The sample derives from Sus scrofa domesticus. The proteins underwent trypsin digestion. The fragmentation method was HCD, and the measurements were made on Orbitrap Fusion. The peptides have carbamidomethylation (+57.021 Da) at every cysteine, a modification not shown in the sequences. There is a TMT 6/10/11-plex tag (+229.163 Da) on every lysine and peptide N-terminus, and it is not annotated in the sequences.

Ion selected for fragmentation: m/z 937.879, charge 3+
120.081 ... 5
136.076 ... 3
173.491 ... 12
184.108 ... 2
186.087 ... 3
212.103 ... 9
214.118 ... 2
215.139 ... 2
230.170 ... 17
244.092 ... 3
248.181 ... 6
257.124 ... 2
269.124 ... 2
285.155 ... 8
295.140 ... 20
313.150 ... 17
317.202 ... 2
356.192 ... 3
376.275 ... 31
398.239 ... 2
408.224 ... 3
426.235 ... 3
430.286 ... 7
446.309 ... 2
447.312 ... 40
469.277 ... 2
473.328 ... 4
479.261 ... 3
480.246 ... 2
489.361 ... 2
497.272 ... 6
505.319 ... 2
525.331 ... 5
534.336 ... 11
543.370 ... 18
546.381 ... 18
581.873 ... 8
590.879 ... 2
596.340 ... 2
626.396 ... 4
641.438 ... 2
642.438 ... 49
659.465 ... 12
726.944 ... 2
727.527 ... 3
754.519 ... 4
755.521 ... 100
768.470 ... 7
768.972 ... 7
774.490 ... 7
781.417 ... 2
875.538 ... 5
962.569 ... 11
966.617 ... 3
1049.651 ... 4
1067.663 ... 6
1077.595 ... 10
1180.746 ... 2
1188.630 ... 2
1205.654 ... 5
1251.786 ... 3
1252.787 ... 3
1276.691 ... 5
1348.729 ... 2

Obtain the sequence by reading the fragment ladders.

Given a precursor m/z of 937.879 and a charge of 3+, the neutral mass equals 2810.615 Da.

y ions: C-terminus first, starting mass water plus a proton (19.018):
y1 376.275: +357.257 = K(+229.16)
y2 447.312: +71.037 = A
y3 546.381: +99.069 = V
y4 659.465: +113.084 = L/I
y5 774.490: +115.025 = D
y6 875.538: +101.048 = T
y7 962.569: +87.031 = S
y8 1077.595: +115.026 = D
y9 1205.654: +128.059 = Q
y10 1276.691: +71.037 = A
From the last y ion to the whole peptide (MH+): 1534.93 = a stretch of undetermined residues

Series: b; read from: N-terminus; start: a proton (1.007):
b1 317.202: +316.195 = S with the terminal +229.16
b2 430.286: +113.084 = L/I
b3 543.370: +113.084 = L/I
b4 642.438: +99.068 = V
b5 755.521: +113.083 = L/I
b7 966.617: +211.096 = possibly N + P
b8 1067.663: +101.046 = T
b9 1180.746: +113.083 = L/I
b10 1251.786: +71.040 = A

Across the two ladders, b 1251.786 to the complement of y 1276.691: 284.15 = possibly Q + R

What the steps support is SLLVL<gap 211.096>TLA<gap 284.15>AQDSTDLVAK; they leave the rest open. L stands for leucine or isoleucine, which have the same mass.

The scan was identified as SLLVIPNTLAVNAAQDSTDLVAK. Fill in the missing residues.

The gap of 211.096 is PN, calculated 211.096.
The gap of 284.15 is VNA, calculated 284.148.
The peptide's calculated mass is 2810.616 Da.

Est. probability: 99%
Identified fragments: {"b5": 755.521, "b4": 642.438, "y2": 447.312, "y1": 376.275, "internal PNT-H2O": 295.140, "y3": 546.381, "b3": 543.370, "internal PNT": 313.150, "intact tag": 230.170, "y4": 659.465, "y7": 962.569, "y8": 1077.595, "internal PN": 212.103, "internal AVN": 285.155, "y5": 774.490, "b2": 430.286, "b8": 1067.663, "internal PNTLA": 497.272, "y6": 875.538, "y9": 1205.654, "y10": 1276.691, "b8-H2O": 1049.651, "b7": 966.617, "internal NA": 186.087, "internal AVNA": 356.192, "a5": 727.527, "b10 isotope": 1252.787, "internal IPNT": 426.235, "b10": 1251.786, "internal QD": 244.092, "b9": 1180.746, "b1": 317.202, "y9-NH3": 1188.630, "internal LAVN": 398.239, "internal TL": 215.139, "internal PN-CO": 184.108, "internal PNTLAV": 596.340, "internal VN": 214.118, "internal NAA": 257.124}